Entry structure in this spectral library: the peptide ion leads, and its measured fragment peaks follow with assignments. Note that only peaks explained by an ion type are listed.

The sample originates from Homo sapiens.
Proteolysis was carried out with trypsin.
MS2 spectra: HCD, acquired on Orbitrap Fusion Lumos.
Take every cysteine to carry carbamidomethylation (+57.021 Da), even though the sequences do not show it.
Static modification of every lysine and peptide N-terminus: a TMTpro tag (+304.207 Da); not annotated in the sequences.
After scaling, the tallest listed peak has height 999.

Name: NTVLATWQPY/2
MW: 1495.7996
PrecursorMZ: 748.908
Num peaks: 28
136.076 20 imm(Y)
159.092 430 imm(W)
182.081 102 y1
260.140 67 int TW-CO
279.134 999 y2
288.134 82 int TW
315.145 66 int WQ
389.182 84 y3-H2O
416.193 17 int TWQ
419.258 81 b1
492.311 19 a2
502.294 19 b2-H2O
520.305 212 b2
591.379 85 a3
601.363 36 b3-H2O
619.374 484 b3
704.462 31 a4
732.458 362 b4
775.501 17 a5
803.495 309 b5
876.547 30 a6
886.531 228 b6-H2O
904.542 260 b6
1062.628 27 a7
1072.611 24 b7-H2O
1090.625 36 b7
1091.623 43 b7 iso1
1218.681 20 b8
Match probability: 99%

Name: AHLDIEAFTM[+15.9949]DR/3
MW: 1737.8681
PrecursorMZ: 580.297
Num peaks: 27
110.071 126 imm(H)
120.081 32 imm(F)
175.119 89 y1
257.159 285 b2(2+)
305.215 64 tag ion
313.701 53 b3(2+)
371.215 999 b4(2+)
376.252 251 b1
427.757 72 b5(2+)
474.231 50 y4-CH4SO
485.316 55 a2
492.278 112 b6(2+)
513.311 286 b2
527.797 51 b7(2+)
538.229 56 y4
621.299 100 y5-CH4SO
685.297 61 y5
692.337 188 y6-CH4SO
741.422 80 b4
756.334 118 y6
821.379 222 y7-CH4SO
885.377 103 y7
934.463 115 y8-CH4SO
998.462 42 y8
1049.490 178 y9-CH4SO
1113.487 59 y9
1162.574 34 y10-CH4SO
Match probability: 99%

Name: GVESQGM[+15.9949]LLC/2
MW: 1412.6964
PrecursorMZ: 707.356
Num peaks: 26
179.048 859 y1
205.064 168 int GM[+15.9949]
216.098 94 int SQ
273.119 62 int SQG
292.133 510 y2
318.148 116 int GM[+15.9949]L
362.236 88 b1
431.232 57 int GM[+15.9949]LL
433.310 68 a2
461.305 470 b2
572.338 113 b3-H2O
590.347 827 b3
659.369 122 b4-H2O
677.380 301 b4
777.443 80 a5
787.427 143 b5-H2O
805.438 493 b5
844.448 91 b6-H2O
845.432 75 b6-NH3
862.459 999 b6
945.496 326 b7-CH4SO
991.483 66 b7-H2O
1009.494 856 b7
1058.579 139 b8-CH4SO
1094.583 102 a8
1122.577 235 b8
Match probability: 99%

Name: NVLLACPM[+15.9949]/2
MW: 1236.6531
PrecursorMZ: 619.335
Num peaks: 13
166.053 179 y1
199.108 150 y2-CH4SO
263.106 999 y2
305.214 140 tag ion
419.258 138 b1
423.137 55 y3
490.332 71 a2
518.326 298 b2
631.410 391 b3
744.494 300 b4
815.532 256 b5
947.567 89 a6
975.565 61 b6
Match probability: 99%